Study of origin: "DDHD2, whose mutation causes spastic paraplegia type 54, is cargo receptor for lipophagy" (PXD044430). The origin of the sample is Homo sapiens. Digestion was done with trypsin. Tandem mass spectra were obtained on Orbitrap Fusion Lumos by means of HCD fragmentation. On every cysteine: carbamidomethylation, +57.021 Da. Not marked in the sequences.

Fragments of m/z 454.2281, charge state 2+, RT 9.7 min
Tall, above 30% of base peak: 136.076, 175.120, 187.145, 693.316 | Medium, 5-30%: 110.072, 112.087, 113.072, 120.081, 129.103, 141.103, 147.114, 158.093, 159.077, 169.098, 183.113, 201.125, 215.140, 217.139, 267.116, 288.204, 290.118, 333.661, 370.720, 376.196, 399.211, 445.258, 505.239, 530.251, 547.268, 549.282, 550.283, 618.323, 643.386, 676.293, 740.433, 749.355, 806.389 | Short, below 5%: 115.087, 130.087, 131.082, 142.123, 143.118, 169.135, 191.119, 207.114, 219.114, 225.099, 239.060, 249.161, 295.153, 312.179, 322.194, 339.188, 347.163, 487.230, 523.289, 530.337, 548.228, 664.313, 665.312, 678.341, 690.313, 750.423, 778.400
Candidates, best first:
* TLYMSHR	firm
Modifications: none
Elemental formula: C39H62N12O11S
Calculated mass: 906.4382 Da
Mass error: +3.8 ppm
Share of listed intensity explained: 48%
Bond coverage: 5 of 6
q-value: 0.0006
Protein match: Extended synaptotagmin-1 (ESYT1, Q9BSJ8)
Protein positions: 119-125
Measured neutral mass: 906.442 Da
Order not fixed by the main ion series: T1-L2
Assignments: 187.15 = a2, 693.32 = y5, 175.12 = y1, 136.08 = imm(Y), 530.25 = y4, 215.14 = b2, 399.21 = y3, 110.07 = imm(H), 676.29 = y5-NH3, 112.09 = imm(R-NH3), 158.09 = y1-NH3, 347.16 = y5 2+, 225.10 = SH internal, 312.18 = y2, 295.15 = y2-NH3